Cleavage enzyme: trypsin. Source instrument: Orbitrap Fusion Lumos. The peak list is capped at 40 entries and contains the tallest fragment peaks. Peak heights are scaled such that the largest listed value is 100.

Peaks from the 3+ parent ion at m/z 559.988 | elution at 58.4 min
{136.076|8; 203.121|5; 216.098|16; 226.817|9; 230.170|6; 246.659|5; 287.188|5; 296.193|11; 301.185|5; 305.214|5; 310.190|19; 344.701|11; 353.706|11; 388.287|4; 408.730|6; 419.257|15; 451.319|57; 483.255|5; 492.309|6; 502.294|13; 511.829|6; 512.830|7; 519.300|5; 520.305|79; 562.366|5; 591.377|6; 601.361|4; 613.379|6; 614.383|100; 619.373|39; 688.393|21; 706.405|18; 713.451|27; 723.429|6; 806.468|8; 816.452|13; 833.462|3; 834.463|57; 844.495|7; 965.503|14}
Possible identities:
1) [TMTpro]-NTVSQMVYK[TMTpro]: almost certain
Molecular formula: C62[13C]14H126N14[15N]4O21S | Calculated mass: 1676.9417 Da | Share of listed intensity explained: 79% | Bond coverage: 8 of 8 | Precursor neutral mass: 1676.942 Da | Stretches of unproven order: none
Identified fragments: Y immonium (136.076); int SQ (216.098); tag ion (305.214); b1 (419.257); y1 (451.319); a2 (492.309); b2-H2O (502.294); b2 (520.305); a3 (591.377); b3-H2O (601.361); y2 (614.383); b3 (619.373); b4-H2O (688.393); b4 (706.405); y3 (713.451); a5 (806.468); b5-H2O (816.452); b5 (834.463); y4 (844.495); b6 (965.503)